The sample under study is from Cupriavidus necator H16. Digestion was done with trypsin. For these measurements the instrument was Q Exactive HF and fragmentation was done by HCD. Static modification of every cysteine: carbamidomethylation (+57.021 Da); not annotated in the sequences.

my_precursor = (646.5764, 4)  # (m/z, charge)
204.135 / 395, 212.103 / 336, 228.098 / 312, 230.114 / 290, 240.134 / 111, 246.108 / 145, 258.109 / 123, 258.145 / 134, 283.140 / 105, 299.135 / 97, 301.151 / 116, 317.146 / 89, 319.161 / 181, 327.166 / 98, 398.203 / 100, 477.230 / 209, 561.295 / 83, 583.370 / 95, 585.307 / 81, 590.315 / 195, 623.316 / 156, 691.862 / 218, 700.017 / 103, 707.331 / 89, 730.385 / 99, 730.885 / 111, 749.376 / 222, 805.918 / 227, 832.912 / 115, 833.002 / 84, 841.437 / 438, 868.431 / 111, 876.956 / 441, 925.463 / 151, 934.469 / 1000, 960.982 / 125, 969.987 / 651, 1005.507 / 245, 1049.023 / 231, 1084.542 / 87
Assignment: GLSSAASAAN[Deamidated]AAIDHVRDWVLGTN[Deamidated]GK
How sure: 99%
PTMs: deamidation on N10 and deamidation on N24; Elemental formula: C110H175N33O39; Calculated mass: 2582.2725 Da; Precursor mass error: +1.5 ppm; Bonds covered: 15 of 25; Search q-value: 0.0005; From protein: Malate dehydrogenase (mdh, Q0K8F5); Position in protein: 236-261; Taxon: Cupriavidus necator; Order taken from the database: G1-S3, S4-A5, H15-V20, G22-T23, G25-K26
Identified fragments:
m/z 204.135: y(2)
m/z 228.098: SSA-H2O internal
m/z 230.114: y(5)-H2O^2+
m/z 240.134: b(3)-H2O
m/z 246.108: SSA internal
m/z 258.109: AAN[Deamidated] internal
m/z 258.145: b(3)
m/z 301.151: y(3)-H2O
m/z 317.146: SSAA internal
m/z 319.161: y(3)
m/z 327.166: b(4)-H2O
m/z 398.203: b(5)-H2O
m/z 477.230: y(5)
m/z 561.295: y(15)^3+
m/z 590.315: y(6)
m/z 623.316: y(17)^3+
m/z 691.862: y(12)^2+
m/z 749.376: y(13)^2+
m/z 805.918: y(14)^2+
m/z 841.437: y(15)^2+
m/z 876.956: y(16)^2+
m/z 925.463: y(17)-H2O^2+
m/z 934.469: y(17)^2+
m/z 960.982: y(18)-H2O^2+
m/z 969.987: y(18)^2+
m/z 1005.507: y(19)^2+
m/z 1049.023: y(20)^2+
m/z 1084.542: y(21)^2+